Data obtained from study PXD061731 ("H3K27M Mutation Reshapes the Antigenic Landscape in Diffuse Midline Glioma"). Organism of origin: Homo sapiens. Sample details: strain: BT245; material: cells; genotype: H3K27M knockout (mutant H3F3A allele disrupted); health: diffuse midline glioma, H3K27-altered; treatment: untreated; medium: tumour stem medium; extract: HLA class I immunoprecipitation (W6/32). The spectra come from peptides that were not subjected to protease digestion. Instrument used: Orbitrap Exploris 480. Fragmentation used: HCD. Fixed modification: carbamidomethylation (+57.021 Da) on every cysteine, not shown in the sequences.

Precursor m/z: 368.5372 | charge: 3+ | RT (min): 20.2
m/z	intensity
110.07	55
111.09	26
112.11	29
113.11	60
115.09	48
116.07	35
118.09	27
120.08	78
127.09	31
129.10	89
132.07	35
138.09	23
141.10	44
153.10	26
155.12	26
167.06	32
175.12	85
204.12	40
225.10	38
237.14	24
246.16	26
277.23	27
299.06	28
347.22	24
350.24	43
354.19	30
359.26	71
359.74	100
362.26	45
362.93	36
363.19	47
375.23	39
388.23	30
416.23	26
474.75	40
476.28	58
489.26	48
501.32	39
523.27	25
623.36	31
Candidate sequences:
  KSHQFTSLR	near certain
Elemental formula: C48H78N16O14
Calculated mass: 1102.5883 Da
Intensity explained: 21%
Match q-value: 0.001
Protein match: Kinesin-like protein KIF1B (KIF1B, O60333)
Organism: Homo sapiens
Precursor neutral mass: 1102.590 Da
Residues whose order the peaks leave open: K1-Q4, S7-L8
Labelled peaks: 175.12 y1, 375.23 y3, 476.28 y4, 623.36 y5, 110.07 imm H, 120.08 imm F